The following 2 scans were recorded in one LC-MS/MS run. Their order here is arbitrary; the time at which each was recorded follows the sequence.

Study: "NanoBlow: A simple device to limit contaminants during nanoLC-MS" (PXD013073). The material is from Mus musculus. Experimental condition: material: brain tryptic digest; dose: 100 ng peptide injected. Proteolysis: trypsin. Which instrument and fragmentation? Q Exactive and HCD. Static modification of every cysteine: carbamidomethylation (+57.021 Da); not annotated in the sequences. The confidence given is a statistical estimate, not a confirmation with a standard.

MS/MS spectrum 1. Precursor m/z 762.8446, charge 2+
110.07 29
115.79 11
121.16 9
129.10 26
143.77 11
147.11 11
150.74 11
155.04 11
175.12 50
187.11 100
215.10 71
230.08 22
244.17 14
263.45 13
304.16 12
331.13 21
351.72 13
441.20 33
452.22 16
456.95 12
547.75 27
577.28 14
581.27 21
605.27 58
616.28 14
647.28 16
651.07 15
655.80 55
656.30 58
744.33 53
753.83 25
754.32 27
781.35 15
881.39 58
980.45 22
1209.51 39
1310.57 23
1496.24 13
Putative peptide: DVTN[Deamidated]NVHYENYR
Reliability: very likely, 90%
Competing matches: DVTNN[Deamidated]VHYENYR, long shot, 10%
Localization is not certain.
Interpreted peaks, taking the likeliest candidate: 187.11 (a2) | 215.10 (b2) | 656.30 (y10(2+) isotope) | 605.27 (y9(2+)) | 881.39 (y6) | 655.80 (y10(2+)) | 744.33 (y5) | 175.12 (y1) | 1209.51 (y9) | 441.20 (y6(2+)) | 110.07 (imm. H) | 547.75 (y8(2+)) | 754.32 (p-NH3(2+)) | 753.83 (p-H2O(2+)) | 1310.57 (y10) | 230.08 (N[Deamidated]N internal) | 980.45 (y7) | 581.27 (y4) | 452.22 (y3) | 647.28 (y10-NH3(2+)) | 781.35 (b7)
tR = 31.0 min

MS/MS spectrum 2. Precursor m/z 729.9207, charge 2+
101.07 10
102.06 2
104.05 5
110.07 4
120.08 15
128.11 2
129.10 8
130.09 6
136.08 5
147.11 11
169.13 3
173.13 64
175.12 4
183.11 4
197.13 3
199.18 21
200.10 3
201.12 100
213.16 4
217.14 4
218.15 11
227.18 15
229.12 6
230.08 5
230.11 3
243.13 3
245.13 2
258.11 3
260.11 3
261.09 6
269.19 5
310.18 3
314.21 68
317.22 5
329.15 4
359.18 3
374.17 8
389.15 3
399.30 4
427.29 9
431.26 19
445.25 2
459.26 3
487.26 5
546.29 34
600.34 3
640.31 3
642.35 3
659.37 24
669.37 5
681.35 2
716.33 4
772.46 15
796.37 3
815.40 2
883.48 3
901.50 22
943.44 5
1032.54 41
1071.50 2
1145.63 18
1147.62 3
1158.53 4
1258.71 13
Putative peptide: TVLIMELIN[Deamidated]NVAK
Reliability: very likely, 95%
Interpreted peaks: 201.12 (b2) | 314.21 (b3) | 173.13 (a2) | 1032.54 (y9) | 546.29 (y5) | 659.37 (y6) | 901.50 (y8) | 199.18 (LI-CO internal) | 431.26 (y4) | 1145.63 (y10) | 227.18 (LI internal) | 772.46 (y7) | 1258.71 (y11) | 147.11 (y1) | 218.15 (y2) | 427.29 (b4) | 129.10 (y1-H2O) | 374.17 (IME internal) | 261.09 (ME internal) | 229.12 (IN[Deamidated] internal) | 130.09 (y1-NH3) | 104.05 (imm. M) | 669.37 (b6-H2O) | 487.26 (LIME internal) | 230.08 (N[Deamidated]N internal) | 317.22 (y3) | 217.14 (IM-CO internal) | 329.15 (N[Deamidated]NV internal) | 399.30 (a4) | 183.11 (b2-H2O) | 213.16 (VL internal) | 642.35 (y6-NH3) | 243.13 (EL internal) | 883.48 (y8-H2O) | 245.13 (IM internal) | 102.06 (imm. E)
tR = 91.0 min